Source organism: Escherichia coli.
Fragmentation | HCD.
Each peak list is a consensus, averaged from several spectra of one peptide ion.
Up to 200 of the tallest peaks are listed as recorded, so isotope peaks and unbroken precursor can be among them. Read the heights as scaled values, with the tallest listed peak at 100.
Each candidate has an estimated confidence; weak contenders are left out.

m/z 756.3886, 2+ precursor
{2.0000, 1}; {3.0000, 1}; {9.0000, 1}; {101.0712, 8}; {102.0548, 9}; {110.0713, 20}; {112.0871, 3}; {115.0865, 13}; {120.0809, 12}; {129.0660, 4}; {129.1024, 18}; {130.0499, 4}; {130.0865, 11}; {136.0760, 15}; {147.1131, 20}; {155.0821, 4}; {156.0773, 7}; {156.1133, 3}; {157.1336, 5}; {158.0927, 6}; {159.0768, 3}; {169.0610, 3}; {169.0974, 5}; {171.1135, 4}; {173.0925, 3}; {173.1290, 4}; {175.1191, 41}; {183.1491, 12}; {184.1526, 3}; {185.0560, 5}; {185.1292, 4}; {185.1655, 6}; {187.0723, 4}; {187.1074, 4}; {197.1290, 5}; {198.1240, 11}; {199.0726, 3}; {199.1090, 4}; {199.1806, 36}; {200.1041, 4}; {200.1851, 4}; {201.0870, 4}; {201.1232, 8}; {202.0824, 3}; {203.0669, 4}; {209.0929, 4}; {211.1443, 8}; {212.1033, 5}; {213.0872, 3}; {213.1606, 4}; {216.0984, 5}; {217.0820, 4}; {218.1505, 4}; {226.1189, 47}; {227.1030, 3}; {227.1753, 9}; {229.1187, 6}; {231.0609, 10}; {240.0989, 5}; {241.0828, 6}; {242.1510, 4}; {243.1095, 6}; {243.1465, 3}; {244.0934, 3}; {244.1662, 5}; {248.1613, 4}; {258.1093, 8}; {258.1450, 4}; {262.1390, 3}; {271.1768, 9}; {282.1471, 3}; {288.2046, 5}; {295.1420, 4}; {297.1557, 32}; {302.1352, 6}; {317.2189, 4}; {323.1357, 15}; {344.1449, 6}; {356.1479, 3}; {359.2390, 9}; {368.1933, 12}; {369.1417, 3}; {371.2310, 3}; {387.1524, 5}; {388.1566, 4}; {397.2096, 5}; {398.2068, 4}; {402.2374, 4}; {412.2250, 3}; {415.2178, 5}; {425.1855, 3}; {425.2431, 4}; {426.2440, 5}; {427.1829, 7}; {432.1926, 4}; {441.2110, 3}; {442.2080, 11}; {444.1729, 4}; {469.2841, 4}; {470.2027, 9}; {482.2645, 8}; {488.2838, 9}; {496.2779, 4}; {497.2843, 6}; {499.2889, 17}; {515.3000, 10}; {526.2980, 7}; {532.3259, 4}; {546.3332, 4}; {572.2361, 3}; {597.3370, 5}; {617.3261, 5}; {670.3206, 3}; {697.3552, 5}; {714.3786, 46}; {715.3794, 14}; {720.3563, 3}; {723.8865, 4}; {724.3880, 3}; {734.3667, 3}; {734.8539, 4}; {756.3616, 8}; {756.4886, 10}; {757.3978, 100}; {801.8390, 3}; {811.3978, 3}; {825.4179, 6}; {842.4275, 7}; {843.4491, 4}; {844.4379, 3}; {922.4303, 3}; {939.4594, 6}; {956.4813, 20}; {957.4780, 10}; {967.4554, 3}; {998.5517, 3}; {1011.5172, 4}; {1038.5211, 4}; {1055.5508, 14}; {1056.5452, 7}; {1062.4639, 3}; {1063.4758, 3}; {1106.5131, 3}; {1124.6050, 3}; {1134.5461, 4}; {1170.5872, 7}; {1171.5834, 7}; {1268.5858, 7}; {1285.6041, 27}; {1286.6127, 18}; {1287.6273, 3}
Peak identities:
y6: 714.3786
y1: 175.1191
a2: 199.1806
y11: 1285.6041
y8: 956.4813
y11 iso1: 1286.6127
y6 iso1: 715.3794
y9: 1055.5508
y8 iso1: 957.4780
y3: 359.2390
y2-17: 271.1768
imm E: 102.0548
b2: 227.1753
y4: 488.2838
imm Q: 101.0712
y10: 1170.5872
int. PEEA: 427.1829
y9 iso1: 1056.5452
y10 iso1: 1171.5834
y11-17: 1268.5858
int. LN(deam)D: 344.1449
y8-17: 939.4594
y7-17: 825.4179
y1-17: 158.0927
y6-17: 697.3552
y2: 288.2046
y5: 617.3261
y9-17: 1038.5211
int. N(deam)DVN: 444.1729
a2 iso1: 200.1851
imm R-17: 112.0871
y11 iso2: 1287.6273
int. PEE: 356.1479
Putative IDs:
- LLN(deam)DVNQPEEALR (99%)
Modified residues: deamidation on N3; Chemical formula: C64H106N18O24; Theoretical neutral mass: 1510.7627 Da; Order not fixed by the main ion series: N6-Q7